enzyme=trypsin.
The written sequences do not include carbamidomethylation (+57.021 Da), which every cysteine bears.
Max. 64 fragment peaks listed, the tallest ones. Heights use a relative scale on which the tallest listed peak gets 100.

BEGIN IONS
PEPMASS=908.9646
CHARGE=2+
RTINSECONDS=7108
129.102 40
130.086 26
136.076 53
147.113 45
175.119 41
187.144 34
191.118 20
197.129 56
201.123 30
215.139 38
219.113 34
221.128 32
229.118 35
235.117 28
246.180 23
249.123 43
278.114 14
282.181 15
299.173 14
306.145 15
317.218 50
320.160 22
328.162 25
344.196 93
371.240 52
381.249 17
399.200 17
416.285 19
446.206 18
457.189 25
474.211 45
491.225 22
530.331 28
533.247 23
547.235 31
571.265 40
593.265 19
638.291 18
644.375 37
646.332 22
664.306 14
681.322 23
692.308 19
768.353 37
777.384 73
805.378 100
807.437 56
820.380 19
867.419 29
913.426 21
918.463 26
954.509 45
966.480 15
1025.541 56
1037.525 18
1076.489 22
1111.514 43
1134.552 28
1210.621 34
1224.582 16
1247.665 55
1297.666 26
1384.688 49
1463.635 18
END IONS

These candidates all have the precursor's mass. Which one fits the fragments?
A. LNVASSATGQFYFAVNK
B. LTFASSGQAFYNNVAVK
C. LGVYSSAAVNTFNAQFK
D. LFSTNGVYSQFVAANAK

B fits best. Matches (b and y ions) = 1 for A, 13 for B, 4 for C and 1 for D.

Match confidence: 0.99
Assignments:
- 129.10: y1-H2O
- 130.09: y1-NH3
- 136.08: Imm-Y
- 147.11: y1
- 187.14: a2
- 197.13: b2-H2O
- 215.14: b2
- 246.18: y2
- 306.15: internal FAS
- 317.22: y3
- 320.16: internal TFA
- 328.16: internal NNV
- 344.20: b3-H2O
- 399.20: internal NNVA
- 416.29: y4
- 491.23: internal YNNV
- 530.33: y5
- 644.38: y6
- 807.44: y7
- 954.51: y8
- 1025.54: y9
- 1210.62: y11
- 1297.67: y12
- 1384.69: y13